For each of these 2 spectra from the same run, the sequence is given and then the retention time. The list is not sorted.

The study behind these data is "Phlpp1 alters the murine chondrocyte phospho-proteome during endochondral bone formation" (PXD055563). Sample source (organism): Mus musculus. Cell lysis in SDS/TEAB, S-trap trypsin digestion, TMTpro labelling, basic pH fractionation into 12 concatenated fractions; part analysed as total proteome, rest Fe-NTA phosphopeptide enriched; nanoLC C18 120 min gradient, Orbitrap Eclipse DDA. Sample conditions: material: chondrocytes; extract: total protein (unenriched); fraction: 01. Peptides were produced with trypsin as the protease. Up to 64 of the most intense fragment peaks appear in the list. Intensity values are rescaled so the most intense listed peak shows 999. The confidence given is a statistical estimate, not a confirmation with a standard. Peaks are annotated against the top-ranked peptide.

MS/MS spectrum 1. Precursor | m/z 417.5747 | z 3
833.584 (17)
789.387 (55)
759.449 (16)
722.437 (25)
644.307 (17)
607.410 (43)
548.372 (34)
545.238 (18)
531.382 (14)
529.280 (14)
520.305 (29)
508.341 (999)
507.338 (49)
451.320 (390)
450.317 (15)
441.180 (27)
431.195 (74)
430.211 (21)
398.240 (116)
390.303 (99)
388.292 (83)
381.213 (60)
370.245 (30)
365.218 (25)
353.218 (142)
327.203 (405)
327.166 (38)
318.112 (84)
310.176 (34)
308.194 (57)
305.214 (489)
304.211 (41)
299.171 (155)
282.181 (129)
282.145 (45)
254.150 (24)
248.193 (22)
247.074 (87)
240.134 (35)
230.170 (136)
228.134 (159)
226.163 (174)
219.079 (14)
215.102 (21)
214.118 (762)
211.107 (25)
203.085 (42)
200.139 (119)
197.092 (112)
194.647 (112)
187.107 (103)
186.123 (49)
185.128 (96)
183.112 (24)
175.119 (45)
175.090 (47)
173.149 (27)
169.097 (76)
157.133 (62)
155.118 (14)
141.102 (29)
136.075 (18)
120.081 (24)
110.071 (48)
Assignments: 451.32 y1 +K(+304.21), 226.16 y1^2, 508.34 y2 +G, 607.41 y3 +V, 304.21 y3^2, 722.44 y4 +D, 214.12 b2 +VN, 327.20 b3 +L, 398.24 b4 +A, 529.28 b5 +M, 644.31 b6 +D, 197.09 b2-NH3, 310.18 b3-NH3, 381.21 b4-NH3, 186.12 a2, 370.25 a4, 157.13 internal LA-CO, 175.09 internal AM-CO, 185.13 internal LA, 187.11 internal DV-CO, 200.14 internal NL-CO, 203.09 internal AM, 215.10 internal DV, 219.08 internal MD-CO, 228.13 internal NL, 247.07 internal MD, 299.17 internal NLA, 318.11 internal AMD, 430.21 internal NLAM, 431.20 internal LAMD, 305.21 tag ion
Top candidate: VNLAMDVGK(+304.21) 0.99
Recorded at 69.0 min

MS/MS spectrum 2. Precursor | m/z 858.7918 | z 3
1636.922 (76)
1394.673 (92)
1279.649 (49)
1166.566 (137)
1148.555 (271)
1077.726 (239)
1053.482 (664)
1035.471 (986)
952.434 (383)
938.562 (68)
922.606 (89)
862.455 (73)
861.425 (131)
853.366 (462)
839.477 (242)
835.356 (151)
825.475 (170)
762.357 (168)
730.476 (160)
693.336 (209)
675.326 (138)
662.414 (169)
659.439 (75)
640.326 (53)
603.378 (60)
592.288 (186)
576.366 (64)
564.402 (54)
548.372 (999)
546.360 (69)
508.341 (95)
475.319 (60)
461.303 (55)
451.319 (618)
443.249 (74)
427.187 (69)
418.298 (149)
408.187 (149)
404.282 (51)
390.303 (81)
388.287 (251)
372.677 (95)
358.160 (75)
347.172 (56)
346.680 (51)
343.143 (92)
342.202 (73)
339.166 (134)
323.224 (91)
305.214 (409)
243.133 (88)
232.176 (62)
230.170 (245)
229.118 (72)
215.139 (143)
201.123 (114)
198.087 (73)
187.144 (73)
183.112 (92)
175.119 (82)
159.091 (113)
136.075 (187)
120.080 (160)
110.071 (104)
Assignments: 451.32 y1 +K(+304.21), 548.37 y2 +P, 662.41 y3 +N, 825.48 y4 +Y, 938.56 y5 +L, 592.29 b3 +(+304.21)-N(+0.98)GD, 693.34 b4 +T, 853.37 b5 +C(+57.02), 952.43 b6 +V, 1053.48 b7 +T, 1166.57 b8 +L, 1279.65 b9 +L, 1394.67 b10 +D, 675.33 b4-H2O, 835.36 b5-H2O, 1035.47 b7-H2O, 1148.56 b8-H2O, 183.11 internal VT-H2O, 187.14 internal TL-CO, 201.12 internal VT, 215.14 internal TL, 229.12 internal LD, 243.13 internal LE, 342.20 internal LLD, 358.16 internal DLE, 443.25 internal TLLD, 136.08 immonium Y, 305.21 tag ion
Top candidate: (+304.21)-N(+0.98)GDTC(+57.02)VTLLDLELYNPK(+304.21) 0.98
Recorded at 115.3 min